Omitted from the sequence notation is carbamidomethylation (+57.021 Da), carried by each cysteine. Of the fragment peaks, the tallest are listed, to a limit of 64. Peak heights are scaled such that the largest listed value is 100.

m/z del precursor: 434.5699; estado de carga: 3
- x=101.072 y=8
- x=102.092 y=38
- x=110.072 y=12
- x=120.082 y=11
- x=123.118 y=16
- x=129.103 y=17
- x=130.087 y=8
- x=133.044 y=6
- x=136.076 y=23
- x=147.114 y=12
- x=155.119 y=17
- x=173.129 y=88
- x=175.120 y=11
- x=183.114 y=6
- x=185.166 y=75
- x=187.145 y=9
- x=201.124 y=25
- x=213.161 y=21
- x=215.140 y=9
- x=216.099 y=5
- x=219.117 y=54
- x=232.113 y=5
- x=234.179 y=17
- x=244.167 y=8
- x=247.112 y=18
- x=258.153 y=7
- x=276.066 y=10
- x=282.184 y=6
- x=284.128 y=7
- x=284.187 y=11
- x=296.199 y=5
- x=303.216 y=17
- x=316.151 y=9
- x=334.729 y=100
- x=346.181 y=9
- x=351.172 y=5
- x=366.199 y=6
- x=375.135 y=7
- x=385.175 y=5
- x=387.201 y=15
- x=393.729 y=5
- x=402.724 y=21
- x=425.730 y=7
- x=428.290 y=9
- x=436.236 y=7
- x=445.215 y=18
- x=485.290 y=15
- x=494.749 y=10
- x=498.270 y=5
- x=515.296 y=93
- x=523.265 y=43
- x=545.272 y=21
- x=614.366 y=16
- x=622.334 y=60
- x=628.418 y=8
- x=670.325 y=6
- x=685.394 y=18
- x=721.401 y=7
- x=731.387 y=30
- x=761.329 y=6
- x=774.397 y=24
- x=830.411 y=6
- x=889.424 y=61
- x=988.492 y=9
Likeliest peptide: VLTVDCVPDRK
Reliability: near certain
Chemical formula: C55H96N16O18S; Monoisotopic mass: 1300.6809 Da; Precursor mass error: +5.3 ppm; Share of listed intensity explained: 36%; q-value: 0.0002; Protein match: Uncharacterized protein (LOC100064703, F6RP73); Location: 110-120
Assignments:
y4 515.296
a2 185.166
y7 889.424
y6 774.397
y9(2+) 545.272
b2 213.161
y7(2+) 445.215
y1-H2O 129.103
y2 303.216
y5 614.366
y1 147.114
y8(2+) 494.749
internal TVD 316.151
y8 988.492
y1-NH3 130.087
y4(2+) 258.153
internal VDC 375.135
immonium C(cam) 133.044
b6-H2O 670.325
y4-NH3 498.270
b3-H2O 296.199

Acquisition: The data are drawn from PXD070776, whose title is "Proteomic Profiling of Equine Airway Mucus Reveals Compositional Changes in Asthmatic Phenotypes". The sample analysed here came from Equus caballus. Recorded for this sample: material: airway mucus from bronchoalveolar lavage fluid; extract: Alcian Blue precipitated mucus pellet, FASP tryptic digest. Digested with trypsin. Data were collected with HCD fragmentation on Q Exactive HF.